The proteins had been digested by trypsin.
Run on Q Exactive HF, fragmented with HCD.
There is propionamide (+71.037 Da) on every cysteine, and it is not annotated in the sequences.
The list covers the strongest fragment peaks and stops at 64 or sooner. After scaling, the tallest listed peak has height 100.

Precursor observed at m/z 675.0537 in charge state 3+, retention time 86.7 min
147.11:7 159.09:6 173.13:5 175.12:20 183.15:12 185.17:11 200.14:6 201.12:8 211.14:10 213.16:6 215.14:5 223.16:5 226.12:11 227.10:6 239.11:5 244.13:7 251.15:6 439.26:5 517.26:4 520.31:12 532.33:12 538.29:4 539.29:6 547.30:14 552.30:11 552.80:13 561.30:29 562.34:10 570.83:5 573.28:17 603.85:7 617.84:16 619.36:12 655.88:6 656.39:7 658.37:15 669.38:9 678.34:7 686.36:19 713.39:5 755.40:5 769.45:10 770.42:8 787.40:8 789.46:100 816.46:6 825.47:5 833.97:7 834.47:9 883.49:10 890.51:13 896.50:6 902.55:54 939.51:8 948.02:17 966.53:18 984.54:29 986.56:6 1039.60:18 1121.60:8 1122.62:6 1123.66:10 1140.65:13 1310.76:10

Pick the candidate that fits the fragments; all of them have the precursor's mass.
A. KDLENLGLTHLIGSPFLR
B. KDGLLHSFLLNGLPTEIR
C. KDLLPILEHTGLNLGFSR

Pick A, KDLENLGLTHLIGSPFLR.

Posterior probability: 99%
Peak annotations:
  175.12 y1
  215.14 internal LT
  223.16 internal HL-CO
  226.12 b2-H2O
  227.10 b2-NH3
  239.11 internal TH
  244.13 b2
  251.15 internal HL
  520.31 y9++
  532.33 y4
  552.30 b10-H2O++
  552.80 b10-NH3++
  561.30 b10++
  570.83 y10++
  617.84 b11++
  619.36 y5
  655.88 y12++
  656.39 y12++ 13C
  658.37 y6-H2O
  669.38 parent-NH3+++
  713.39 b6
  769.45 y14++
  789.46 y7
  825.47 y15-NH3++
  833.97 y15++
  834.47 y15++ 13C
  883.49 b8
  890.51 y16++
  902.55 y8
  939.51 y17-NH3++
  948.02 y17++
  966.53 b9-H2O
  984.54 b9
  1039.60 y9
  1121.60 b10
  1140.65 y10
  1310.76 y12